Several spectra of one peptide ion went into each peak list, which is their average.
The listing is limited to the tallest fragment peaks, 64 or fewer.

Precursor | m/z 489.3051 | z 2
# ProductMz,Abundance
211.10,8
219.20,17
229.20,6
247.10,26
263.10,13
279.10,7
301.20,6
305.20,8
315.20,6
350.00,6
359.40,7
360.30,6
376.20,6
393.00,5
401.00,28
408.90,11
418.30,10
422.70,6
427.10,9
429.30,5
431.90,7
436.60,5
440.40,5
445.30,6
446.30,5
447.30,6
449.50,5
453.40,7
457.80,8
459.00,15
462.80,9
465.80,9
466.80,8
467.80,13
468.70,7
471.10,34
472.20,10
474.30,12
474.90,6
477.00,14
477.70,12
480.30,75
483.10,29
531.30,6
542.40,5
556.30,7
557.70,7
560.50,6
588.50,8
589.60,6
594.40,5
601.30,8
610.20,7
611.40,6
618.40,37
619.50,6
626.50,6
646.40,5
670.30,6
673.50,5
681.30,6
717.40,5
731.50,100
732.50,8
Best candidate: VFISLLSAK (confidence 0.99)
Elemental formula: C47H80N10O12 | Monoisotopic mass: 976.5957 Da
Assignments:
y3	305.20
y4	418.30
y5	531.30
y6	618.40
y7	731.50
b2	247.10
b4	447.30
b5	560.50
b6	673.50
b2-H2O	229.20
b4-H2O	429.30
b5-H2O	542.40
a2	219.20
precursor-H2O++	480.30
y6 iso1	619.50
y7 iso1	732.50

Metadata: The sample material stems from Schizosaccharomyces pombe. Fragmented by CID. MS2 resolution: low (0.5 m/z tolerance).